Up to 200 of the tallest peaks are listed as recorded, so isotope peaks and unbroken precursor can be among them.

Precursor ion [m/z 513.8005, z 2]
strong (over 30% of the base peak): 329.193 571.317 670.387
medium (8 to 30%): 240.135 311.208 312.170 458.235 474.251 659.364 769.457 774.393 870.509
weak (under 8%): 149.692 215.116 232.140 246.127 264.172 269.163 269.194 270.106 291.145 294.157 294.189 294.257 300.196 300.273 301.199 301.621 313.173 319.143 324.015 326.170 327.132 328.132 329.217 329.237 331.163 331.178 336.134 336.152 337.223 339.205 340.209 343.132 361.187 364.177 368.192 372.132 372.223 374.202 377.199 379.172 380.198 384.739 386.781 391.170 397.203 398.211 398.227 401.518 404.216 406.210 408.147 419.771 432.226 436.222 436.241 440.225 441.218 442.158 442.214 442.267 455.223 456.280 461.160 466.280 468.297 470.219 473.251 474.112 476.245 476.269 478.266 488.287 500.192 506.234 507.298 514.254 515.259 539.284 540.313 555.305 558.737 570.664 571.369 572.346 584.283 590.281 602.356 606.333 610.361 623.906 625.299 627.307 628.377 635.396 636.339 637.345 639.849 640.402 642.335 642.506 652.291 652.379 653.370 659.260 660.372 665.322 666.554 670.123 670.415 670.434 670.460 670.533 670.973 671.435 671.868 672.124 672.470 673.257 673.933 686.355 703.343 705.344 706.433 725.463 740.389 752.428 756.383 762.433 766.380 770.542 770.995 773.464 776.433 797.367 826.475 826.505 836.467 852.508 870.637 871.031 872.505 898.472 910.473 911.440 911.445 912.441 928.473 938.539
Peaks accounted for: 232.140 [y2+ +GR]; 329.193 [y3+ +P]; 458.235 [y4+ +E]; 571.317 [y5+ +I]; 670.387 [y6+ +V]; 769.457 [y7+ +V]; 870.509 [y8+ +T]; 456.280 [b5+]; 215.116 [y2-NH3+]; 312.170 [y3-NH3+]; 440.225 [y4-H2O+]; 652.379 [y6-H2O+]; 752.428 [y7-NH3+]; 240.135 [b3-H2O+]; 339.205 [b4-H2O+]
Assignment: GVTVVIEPGR - confident
Molecular formula: C45H79N13O14; Monoisotopic mass: 1025.5869 Da; Error: -0.5 ppm; Matched intensity: 49%; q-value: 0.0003; Protein match: Complement C3-like (LOC116064053, A0A8D0AA77); Protein positions: 386-395; Precursor neutral mass: 1025.586 Da; Residues whose order the peaks leave open: G1-V2, G9-R10

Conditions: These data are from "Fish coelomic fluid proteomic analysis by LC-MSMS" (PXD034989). The digesting enzyme was trypsin. Tandem mass spectra were obtained on timsTOF Pro.